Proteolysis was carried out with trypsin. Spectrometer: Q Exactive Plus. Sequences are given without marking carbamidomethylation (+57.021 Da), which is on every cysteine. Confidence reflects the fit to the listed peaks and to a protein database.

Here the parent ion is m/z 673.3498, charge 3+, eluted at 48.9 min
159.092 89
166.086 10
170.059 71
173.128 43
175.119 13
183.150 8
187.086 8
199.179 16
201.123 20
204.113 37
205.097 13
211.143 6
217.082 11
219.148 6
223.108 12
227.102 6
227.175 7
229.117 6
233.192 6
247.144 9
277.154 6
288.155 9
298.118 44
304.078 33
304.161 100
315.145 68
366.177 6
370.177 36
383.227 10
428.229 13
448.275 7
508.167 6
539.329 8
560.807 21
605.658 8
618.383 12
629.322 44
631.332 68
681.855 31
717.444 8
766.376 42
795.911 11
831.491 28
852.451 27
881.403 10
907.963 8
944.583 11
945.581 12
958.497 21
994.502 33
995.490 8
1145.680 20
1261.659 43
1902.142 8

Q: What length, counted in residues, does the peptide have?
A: It contains 17 residues.

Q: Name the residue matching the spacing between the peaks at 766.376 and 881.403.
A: Here the gap is 115.027, a match for aspartate (D) with its residue mass of 115.027.

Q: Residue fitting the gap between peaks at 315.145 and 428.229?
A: Observed 113.084, residue mass 113.084, matched to leucine or isoleucine (L/I).

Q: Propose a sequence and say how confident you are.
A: WQLIDTPGILDHPLDER (prob. 99%)

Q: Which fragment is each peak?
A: 159.09 = imm(W) | 175.12 = y1 | 183.15 = int(PL-CO) | 199.18 = int(LI-CO) | 211.14 = int(PL) | 217.08 = int(DT) | 227.18 = int(LI) | 229.12 = int(ID) | 298.12 = b2-NH3 | 304.16 = y2 | 315.15 = b2 | 366.18 = int(LDH) | 428.23 = b3 | 629.32 = y5 | 631.33 = y11(2+) | 681.86 = y12(2+) | 766.38 = y6 | 795.91 = y14(2+) | 852.45 = y15(2+) | 881.40 = y7 | 907.96 = y16-NH3(2+) | 994.50 = y8 | 1261.66 = y11
Probable second peptide in the scan: SLSLINVGLTSLK, 2+, precursor 672.91. Ions: 201.12 = b2 | 288.16 = b3 | 448.28 = y4 | 618.38 = y6 | 831.49 = y8 | 944.58 = y9